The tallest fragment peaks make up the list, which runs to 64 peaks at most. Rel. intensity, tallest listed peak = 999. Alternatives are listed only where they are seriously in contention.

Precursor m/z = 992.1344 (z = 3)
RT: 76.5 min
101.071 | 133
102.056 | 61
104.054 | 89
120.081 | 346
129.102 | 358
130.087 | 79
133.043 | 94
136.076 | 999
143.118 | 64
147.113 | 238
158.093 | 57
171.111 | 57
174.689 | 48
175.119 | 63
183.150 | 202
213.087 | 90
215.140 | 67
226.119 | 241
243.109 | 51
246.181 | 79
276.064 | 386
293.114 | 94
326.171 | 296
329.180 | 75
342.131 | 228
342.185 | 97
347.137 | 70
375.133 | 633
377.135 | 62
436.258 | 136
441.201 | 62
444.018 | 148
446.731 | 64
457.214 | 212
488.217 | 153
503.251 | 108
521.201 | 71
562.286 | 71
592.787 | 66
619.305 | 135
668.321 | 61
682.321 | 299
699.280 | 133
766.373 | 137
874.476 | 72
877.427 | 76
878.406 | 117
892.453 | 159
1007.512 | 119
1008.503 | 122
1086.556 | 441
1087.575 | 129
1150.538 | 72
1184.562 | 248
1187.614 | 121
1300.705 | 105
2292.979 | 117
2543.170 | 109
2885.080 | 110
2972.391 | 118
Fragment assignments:
ion	m/z
immonium Q	101.071
immonium F	120.081
y1-H2O	129.102
y1-NH3	130.087
a1	133.043
y1	147.113
y2	246.181
b2	276.064
a3	347.137
b3	375.133
b4	488.217
y6	562.286
y7	619.305
y8	766.373
y10	1007.512
Sequence: C[Carbamidomethyl]DVLIQNC[Carbamidomethyl]VFNNASNFAIQFGGSGDVK, 90%
Modifications: carbamidomethylation on C1 and carbamidomethylation on C8 | Molecular formula: C128H196N36O42S2 | Theoretical neutral mass: 2973.3749 Da | Precursor error: +2.2 ppm | Explained intensity: 32% | Bond coverage: 9 of 26 | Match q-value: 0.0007 | Protein match: DUF1565 domain-containing protein (HMPREF9195_00873, A0AA87NR68) | Protein positions: 189-215 | Order taken from the database: C1-D2, I5-A17, I18-Q19, G22-D25
Probable second peptide in the scan: MPLDPQPIYELYTNLTPDEVEELKK/3 at m/z 992.51, with b3 342.185, b4 457.214, b6 682.321, b10 1184.562, y10 1187.614, y11 1300.705

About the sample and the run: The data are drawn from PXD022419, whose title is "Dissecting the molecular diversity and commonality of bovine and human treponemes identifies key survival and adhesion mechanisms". Sample details: material: cell pellet. The digestion used trypsin. The instrument was Q Exactive.